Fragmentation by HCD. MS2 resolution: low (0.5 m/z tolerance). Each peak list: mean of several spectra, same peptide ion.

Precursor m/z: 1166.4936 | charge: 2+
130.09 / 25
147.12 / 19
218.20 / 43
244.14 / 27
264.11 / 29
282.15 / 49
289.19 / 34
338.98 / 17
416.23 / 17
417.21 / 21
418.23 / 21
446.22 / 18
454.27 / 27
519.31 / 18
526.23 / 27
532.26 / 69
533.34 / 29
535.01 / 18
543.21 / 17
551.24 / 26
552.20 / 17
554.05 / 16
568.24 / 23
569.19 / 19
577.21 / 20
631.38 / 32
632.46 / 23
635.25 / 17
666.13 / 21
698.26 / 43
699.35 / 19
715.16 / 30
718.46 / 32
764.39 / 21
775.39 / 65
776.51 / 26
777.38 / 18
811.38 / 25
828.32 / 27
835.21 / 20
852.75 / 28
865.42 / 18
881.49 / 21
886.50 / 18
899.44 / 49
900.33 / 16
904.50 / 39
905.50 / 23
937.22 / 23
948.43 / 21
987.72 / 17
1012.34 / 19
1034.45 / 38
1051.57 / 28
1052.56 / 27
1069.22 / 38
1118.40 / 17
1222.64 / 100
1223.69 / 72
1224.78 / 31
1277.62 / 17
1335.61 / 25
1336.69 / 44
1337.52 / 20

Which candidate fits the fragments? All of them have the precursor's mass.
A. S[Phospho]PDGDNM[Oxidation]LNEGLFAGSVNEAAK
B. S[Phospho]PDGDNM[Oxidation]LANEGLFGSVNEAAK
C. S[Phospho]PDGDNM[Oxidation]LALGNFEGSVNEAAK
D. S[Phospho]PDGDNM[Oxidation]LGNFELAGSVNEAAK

Select C (S[Phospho]PDGDNM[Oxidation]LALGNFEGSVNEAAK).

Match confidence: firm, 99%
Peaks accounted for:
130.09,y1-NH3
147.12,y1
218.20,y2
282.15,b3-H3PO4
289.19,y3
418.23,y4
454.27,b5-H3PO4
532.26,y5
533.34,y5 M+1
552.20,b5
568.24,b6-H3PO4
631.38,y6
666.13,b6
715.16,b7-H3PO4
718.46,y7
775.39,y8
776.51,y8 M+1
828.32,b8-H3PO4
886.50,y9-H2O
899.44,b9-H3PO4
900.33,b9-H3PO4 M+1
904.50,y9
905.50,y9 M+1
948.43,y18++
1012.34,b10-H3PO4
1034.45,y20++
1051.57,y10
1222.64,y12
1223.69,y12 M+1
1335.61,y13